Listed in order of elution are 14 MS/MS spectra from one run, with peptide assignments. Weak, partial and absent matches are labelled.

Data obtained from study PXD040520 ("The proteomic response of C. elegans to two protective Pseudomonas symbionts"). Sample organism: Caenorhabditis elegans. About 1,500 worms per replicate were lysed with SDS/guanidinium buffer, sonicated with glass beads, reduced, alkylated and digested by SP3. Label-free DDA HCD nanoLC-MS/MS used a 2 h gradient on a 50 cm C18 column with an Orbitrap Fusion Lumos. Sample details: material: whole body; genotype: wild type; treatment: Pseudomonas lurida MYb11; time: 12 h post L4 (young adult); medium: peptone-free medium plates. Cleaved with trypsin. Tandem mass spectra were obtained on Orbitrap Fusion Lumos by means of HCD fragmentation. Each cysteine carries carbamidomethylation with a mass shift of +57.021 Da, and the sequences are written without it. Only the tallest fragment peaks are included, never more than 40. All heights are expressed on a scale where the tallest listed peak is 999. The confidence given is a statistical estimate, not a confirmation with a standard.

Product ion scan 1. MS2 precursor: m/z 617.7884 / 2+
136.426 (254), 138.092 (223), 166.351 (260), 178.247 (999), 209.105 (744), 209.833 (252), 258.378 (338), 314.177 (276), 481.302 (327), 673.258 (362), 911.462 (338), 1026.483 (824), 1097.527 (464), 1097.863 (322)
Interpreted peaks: 911.462 = y8 | 1026.483 = y9 | 1097.527 = y10 | 209.105 = b2 | 673.258 = b6
Sequence: HADGYEISQSK
Probability: 90%
Observed mass: 1233.562 Da
Order not fixed by the main ion series: G4-E6, I7-K11

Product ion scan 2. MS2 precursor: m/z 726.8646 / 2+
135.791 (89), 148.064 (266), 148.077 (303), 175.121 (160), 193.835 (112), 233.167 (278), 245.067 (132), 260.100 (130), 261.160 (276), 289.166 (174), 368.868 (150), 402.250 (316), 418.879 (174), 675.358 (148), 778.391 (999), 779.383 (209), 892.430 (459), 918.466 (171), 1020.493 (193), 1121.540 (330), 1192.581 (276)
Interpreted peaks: 175.121 = y1 | 778.391 = y8 | 892.430 = y9 | 1020.493 = y10 | 1121.540 = y11 | 1192.581 = y12 | 261.160 = b2 | 675.358 = b6 | 233.167 = a2
Sequence: LFATQNPAGSYAGR
Probability: 90%
Observed mass: 1451.715 Da
Order not fixed by the main ion series: L1-F2, P7-G13

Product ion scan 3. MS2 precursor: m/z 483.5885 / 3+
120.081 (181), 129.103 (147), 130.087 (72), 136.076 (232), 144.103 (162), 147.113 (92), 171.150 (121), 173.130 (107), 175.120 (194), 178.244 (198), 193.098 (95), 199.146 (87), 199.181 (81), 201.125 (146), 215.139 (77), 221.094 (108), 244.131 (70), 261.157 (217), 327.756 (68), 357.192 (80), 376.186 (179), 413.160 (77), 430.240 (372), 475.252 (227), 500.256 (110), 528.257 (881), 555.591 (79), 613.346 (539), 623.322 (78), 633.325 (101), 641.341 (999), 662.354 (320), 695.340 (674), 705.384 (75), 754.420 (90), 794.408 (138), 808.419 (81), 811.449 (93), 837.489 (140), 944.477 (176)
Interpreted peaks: 147.113 = y1 | 261.157 = y2 | 376.186 = y3 | 475.252 = y4 | 695.340 = y6 | 808.419 = y7 | 357.192 = b3 | 528.257 = b5 | 641.341 = b6 | 754.420 = b7 | 811.449 = b8 | 129.103 = y1-H2O | 130.087 = y1-NH3 | 244.131 = y2-NH3 | 623.322 = b6-H2O | 613.346 = a6 | 193.098 = internal GY-CO | 221.094 = internal GY | 136.076 = immonium Y
Sequence: RAEGNLLGYVDNK
Probability: 99%
Observed mass: 1447.744 Da
Order not fixed by the main ion series: R1-E3, G4-N5

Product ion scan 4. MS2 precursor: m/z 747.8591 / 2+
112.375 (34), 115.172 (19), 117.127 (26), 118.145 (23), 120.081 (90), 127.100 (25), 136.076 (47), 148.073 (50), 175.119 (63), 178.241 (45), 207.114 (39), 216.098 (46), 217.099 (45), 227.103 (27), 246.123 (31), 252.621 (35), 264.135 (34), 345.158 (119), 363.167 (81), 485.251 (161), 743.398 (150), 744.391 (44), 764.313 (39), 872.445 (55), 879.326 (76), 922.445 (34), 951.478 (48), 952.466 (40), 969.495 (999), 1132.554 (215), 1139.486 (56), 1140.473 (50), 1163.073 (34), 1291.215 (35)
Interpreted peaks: 175.119 = y1 | 743.398 = y6 | 872.445 = y7 | 969.495 = y8 | 485.251 = y8²⁺ | 1132.554 = y9 | 363.167 = b3 | 951.478 = y8-H2O | 952.466 = y8-NH3 | 217.099 = b2-H2O | 345.158 = b3-H2O | 207.114 = a2 | 216.098 = internal SQ | 227.103 = internal PE | 120.081 = immonium F | 136.076 = immonium Y
Sequence: FSQYPEGFNLHR
Probability: 90%
Observed mass: 1493.704 Da
Order not fixed by the main ion series: F1-Q3, G7-H11

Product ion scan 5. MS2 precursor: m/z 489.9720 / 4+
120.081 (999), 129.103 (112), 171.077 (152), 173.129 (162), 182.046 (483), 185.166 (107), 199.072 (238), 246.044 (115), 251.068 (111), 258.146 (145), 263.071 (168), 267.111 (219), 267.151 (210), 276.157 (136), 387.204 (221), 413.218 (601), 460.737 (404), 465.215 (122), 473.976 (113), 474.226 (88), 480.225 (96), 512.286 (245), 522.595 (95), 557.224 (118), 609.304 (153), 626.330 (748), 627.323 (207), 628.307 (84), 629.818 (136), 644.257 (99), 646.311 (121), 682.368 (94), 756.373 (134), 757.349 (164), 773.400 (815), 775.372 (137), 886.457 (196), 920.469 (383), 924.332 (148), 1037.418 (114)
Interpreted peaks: 276.157 = y2 | 413.218 = y3 | 512.286 = y4 | 626.330 = y5 | 773.400 = y6 | 387.204 = y6²⁺ | 920.469 = y7 | 460.737 = y7²⁺ | 522.595 = y13³⁺ | 263.071 = b2 | 924.332 = b8 | 1037.418 = b9 | 129.103 = y1-H2O | 258.146 = y2-H2O | 609.304 = y5-NH3 | 756.373 = y6-NH3 | 199.072 = b2-CH4SO | 473.976 = precursor-CH4SO⁴⁺ | 267.111 = internal HE | 480.225 = internal NVHE | 120.081 = immonium F | 474.226 = precursor-CH4SO⁴⁺+i
Sequence: DM[+15.9949]ESDKDSLFFNVHEK
Probability: 99%
Observed mass: 1955.859 Da
Order not fixed by the main ion series: D1-M2, S4-S8, E15-K16

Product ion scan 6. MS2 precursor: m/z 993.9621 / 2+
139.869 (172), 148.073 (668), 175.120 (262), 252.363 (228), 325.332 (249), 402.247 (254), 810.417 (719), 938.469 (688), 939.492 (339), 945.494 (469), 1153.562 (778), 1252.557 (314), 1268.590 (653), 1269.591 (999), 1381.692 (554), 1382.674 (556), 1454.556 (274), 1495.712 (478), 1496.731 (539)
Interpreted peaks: 175.120 = y1 | 402.247 = y3 | 810.417 = y7 | 938.469 = y8 | 1153.562 = y10 | 1268.590 = y11 | 1381.692 = y12 | 1495.712 = y13 | 1269.591 = y11+i
Sequence: DGVGYNLDSQQGSTYNLR
Probability: 90%
Observed mass: 1985.910 Da
Order not fixed by the main ion series: D1-Y5, S9-Q10, G12-Y15, N16-L17

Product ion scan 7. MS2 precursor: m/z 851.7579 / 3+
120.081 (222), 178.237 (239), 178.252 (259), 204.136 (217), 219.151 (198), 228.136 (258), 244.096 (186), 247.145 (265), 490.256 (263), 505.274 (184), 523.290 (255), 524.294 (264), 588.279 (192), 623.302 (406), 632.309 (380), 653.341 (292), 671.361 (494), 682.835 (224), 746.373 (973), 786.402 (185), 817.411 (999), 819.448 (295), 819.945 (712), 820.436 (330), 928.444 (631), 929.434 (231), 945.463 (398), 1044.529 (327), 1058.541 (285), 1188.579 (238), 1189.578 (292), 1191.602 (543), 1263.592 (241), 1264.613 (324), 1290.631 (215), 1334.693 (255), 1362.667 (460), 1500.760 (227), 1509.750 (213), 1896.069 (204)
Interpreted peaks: 490.256 = y4 | 746.373 = y7 | 817.411 = y8 | 945.463 = y9 | 1044.529 = y10 | 1191.602 = y11 | 228.136 = b2 | 1263.592 = b11 | 632.309 = b11²⁺ | 1362.667 = b12 | 1509.750 = b13 | 928.444 = y9-NH3 | 588.279 = b10-NH3²⁺ | 623.302 = b11-H2O²⁺ | 219.151 = internal VF-CO | 244.096 = internal DQ | 247.145 = internal VF | 120.081 = immonium F
Sequence: LNSFTERDQTAVFVQAGAQDVEK
Probability: 90%
Observed mass: 2552.252 Da
Order not fixed by the main ion series: L1-N2, S3-A11, G17-Q19, D20-K23

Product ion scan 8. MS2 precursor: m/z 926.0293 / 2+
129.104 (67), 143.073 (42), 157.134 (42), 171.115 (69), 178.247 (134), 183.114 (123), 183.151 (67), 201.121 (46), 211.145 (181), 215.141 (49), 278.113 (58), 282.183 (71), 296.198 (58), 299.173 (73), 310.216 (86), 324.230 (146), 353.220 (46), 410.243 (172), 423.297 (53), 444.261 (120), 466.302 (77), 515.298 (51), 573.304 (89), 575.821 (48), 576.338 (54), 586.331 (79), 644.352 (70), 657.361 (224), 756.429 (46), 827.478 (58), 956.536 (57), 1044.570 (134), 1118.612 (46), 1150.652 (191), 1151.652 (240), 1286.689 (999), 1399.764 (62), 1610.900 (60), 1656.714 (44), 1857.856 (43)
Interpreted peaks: 444.261 = y4 | 515.298 = y5 | 586.331 = y6 | 827.478 = y8 | 1118.612 = y10 | 1286.689 = y12 | 1399.764 = y13 | 171.115 = b2 | 282.183 = internal APL | 324.230 = internal PLL | 353.220 = internal AAPL
Sequence: VAAPLLPAYQQLAAPATR
Probability: 90%
Observed mass: 1850.044 Da
Order not fixed by the main ion series: V1-A2, A3-L5, P7-A8, Y9-Q10, Q11-L12, P15-R18

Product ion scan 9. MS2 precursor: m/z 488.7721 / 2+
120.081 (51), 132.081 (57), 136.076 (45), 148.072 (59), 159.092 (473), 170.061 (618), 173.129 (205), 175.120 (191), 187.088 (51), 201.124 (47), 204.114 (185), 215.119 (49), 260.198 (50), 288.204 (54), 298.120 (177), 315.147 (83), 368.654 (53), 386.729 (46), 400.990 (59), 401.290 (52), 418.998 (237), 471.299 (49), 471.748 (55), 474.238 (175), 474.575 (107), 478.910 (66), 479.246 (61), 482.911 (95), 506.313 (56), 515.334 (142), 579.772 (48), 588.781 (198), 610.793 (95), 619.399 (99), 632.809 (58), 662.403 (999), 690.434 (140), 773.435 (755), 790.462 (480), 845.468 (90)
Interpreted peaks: 175.120 = y1 | 288.204 = y2 | 401.290 = y3 | 515.334 = y4 | 662.403 = y5 | 790.462 = y6 | 315.147 = b2 | 773.435 = y6-NH3 | 298.120 = b2-NH3 | 120.081 = immonium F | 159.092 = immonium W
Sequence: WQFNLLR
Probability: 99%
Observed mass: 975.530 Da
Order not fixed by the main ion series: none

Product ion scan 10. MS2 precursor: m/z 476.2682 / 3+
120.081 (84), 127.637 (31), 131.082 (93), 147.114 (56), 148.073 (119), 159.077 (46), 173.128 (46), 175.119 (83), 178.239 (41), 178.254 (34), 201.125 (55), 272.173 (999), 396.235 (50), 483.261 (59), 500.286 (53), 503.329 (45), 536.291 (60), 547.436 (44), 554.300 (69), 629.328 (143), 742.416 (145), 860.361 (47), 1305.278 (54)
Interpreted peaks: 175.119 = y1 | 272.173 = y2 | 500.286 = y4 | 629.328 = y5 | 742.416 = y6 | 159.077 = b2 | 483.261 = b6-H2O | 554.300 = b7-H2O | 131.082 = a2 | 173.128 = internal SL-CO | 201.125 = internal SL
Sequence: SASLAAALLELDPR
Probability: 90%
Observed mass: 1425.783 Da
Order not fixed by the main ion series: S1-A2, S3-L8, L11-D12

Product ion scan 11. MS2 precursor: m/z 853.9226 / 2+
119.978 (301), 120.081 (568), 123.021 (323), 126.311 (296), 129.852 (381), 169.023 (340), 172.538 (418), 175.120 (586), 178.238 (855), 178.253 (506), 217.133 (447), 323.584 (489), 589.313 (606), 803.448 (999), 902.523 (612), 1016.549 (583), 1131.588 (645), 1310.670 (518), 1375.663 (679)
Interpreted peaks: 175.120 = y1 | 589.313 = y4 | 803.448 = y6 | 902.523 = y7 | 1131.588 = y9 | 1375.663 = y11 | 120.081 = immonium F
Sequence: ALFDENDVTIWVER
Probability: 90%
Observed mass: 1705.831 Da
Order not fixed by the main ion series: A1-F3, D4-E5, N6-D7, T9-I10, W11-E13

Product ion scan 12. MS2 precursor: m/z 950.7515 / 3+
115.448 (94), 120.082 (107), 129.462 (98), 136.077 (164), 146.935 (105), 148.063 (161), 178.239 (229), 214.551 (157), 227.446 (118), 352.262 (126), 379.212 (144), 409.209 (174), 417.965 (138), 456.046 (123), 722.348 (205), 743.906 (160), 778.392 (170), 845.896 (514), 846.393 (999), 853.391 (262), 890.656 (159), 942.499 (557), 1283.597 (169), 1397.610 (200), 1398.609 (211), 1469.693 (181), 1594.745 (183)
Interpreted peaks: 379.212 = y3 | 722.348 = y6 | 853.391 = y7 | 1397.610 = y12 | 845.896 = y15²⁺ | 409.209 = internal PPVD | 120.082 = immonium F | 136.077 = immonium Y | 846.393 = y15²⁺+i | 1398.609 = y12+i
Sequence: ESSTAYDAYATPPVDSNDLMDEVFGR
Probability: 60%
Observed mass: 2849.233 Da

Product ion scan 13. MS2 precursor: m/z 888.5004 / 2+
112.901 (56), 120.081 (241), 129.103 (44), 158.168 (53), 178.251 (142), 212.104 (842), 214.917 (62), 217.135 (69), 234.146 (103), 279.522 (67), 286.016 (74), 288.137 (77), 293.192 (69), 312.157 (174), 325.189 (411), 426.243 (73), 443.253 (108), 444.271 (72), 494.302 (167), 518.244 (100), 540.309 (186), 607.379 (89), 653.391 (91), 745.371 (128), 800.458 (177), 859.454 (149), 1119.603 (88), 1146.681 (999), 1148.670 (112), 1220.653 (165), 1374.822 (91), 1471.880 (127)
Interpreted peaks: 234.146 = y2 | 494.302 = y4 | 607.379 = y5 | 1146.681 = y10 | 129.103 = y1-H2O | 800.458 = y14-H2O²⁺ | 288.137 = b3-H2O | 325.189 = internal PNL | 443.253 = internal LTEV | 653.391 = internal PLTEVL | 120.081 = immonium F
Sequence: ASFPNLPLTEVLFLSK
Probability: 90%
Observed mass: 1774.986 Da
Order not fixed by the main ion series: A1-L6, P7-V11, F13-L14, S15-K16

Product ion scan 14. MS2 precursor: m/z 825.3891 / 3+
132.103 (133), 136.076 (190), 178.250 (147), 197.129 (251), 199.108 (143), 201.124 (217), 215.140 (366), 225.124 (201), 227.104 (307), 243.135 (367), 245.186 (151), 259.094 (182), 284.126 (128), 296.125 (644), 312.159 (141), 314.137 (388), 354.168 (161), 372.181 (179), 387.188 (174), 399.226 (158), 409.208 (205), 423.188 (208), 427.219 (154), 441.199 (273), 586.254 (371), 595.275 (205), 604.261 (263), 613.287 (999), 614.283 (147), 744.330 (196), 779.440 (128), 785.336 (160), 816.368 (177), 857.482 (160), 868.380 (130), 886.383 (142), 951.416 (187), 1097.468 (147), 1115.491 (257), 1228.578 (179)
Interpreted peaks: 132.103 = y1 | 245.186 = y2 | 243.135 = b2 | 372.181 = b3 | 785.336 = b6 | 886.383 = b7 | 1115.491 = b9 | 1228.578 = b10 | 225.124 = b2-H2O | 354.168 = b3-H2O | 441.199 = b4-H2O | 604.261 = b5-H2O | 868.380 = b7-H2O | 1097.468 = b9-H2O | 215.140 = a2 | 296.125 = internal PES-H2O | 314.137 = internal PES | 387.188 = internal SIAD | 427.219 = internal PESI | 613.287 = internal PESIAD | 136.076 = immonium Y
Sequence: EIESYYTTQIEEMPESIADLI
Probability: 90%
Observed mass: 2473.145 Da
Order not fixed by the main ion series: E1-I2, S4-Y6, T8-Q9, E11-D19